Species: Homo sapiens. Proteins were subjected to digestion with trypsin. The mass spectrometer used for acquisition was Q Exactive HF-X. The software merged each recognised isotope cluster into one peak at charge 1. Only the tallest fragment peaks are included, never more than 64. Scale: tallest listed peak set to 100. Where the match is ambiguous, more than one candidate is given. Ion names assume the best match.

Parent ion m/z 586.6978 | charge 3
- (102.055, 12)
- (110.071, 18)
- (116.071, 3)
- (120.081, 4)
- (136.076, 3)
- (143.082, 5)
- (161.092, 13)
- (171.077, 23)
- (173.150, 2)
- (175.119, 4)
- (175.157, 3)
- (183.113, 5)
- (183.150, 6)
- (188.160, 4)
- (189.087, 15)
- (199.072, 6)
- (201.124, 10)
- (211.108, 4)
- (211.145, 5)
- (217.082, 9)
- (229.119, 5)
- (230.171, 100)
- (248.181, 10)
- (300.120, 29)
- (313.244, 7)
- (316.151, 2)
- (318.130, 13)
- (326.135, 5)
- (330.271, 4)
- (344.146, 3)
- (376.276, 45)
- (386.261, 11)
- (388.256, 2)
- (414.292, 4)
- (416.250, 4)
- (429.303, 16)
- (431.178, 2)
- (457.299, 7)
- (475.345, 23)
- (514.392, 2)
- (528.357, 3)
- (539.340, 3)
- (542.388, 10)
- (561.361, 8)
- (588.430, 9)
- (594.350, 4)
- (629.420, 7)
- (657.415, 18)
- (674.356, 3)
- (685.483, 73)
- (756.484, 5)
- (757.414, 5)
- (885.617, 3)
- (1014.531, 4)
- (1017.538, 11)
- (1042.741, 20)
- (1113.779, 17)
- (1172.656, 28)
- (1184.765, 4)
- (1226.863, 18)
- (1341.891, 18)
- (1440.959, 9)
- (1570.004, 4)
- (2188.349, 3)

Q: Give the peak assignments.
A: 102.06 imm(E), 161.09 a2, 171.08 b2-H2O, 183.15 internal-PL-CO, 189.09 b2, 199.07 internal-SE-H2O, 201.12 internal-EV-CO, 211.11 internal-EV-H2O, 211.15 internal-PL, 217.08 internal-SE, 229.12 internal-EV, 230.17 cleaved tag, 300.12 b3-H2O, 316.15 internal-SEV, 318.13 b3, 326.14 internal-EVD-H2O, 344.15 internal-EVD, 376.28 y1, 429.30 internal-AK[TMT6plex], 431.18 internal-SEVD, 475.35 y2, 542.39 internal-LAK[TMT6plex], 588.43 y3, 657.42 internal-DLAK[TMT6plex], 685.48 y4, 1042.74 y5, 1113.78 y6, 1226.86 y7, 1341.89 y8, 1440.96 y9, 1570.00 y10

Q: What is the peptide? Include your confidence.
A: TSEVDLAK[TMT6plex]PLVK[TMT6plex] [confident]

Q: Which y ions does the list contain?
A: y1, y2, y3, y4, y5, y6, y7, y8, y9 and y10.

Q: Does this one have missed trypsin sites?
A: None were missed.

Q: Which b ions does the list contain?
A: b2 and b3.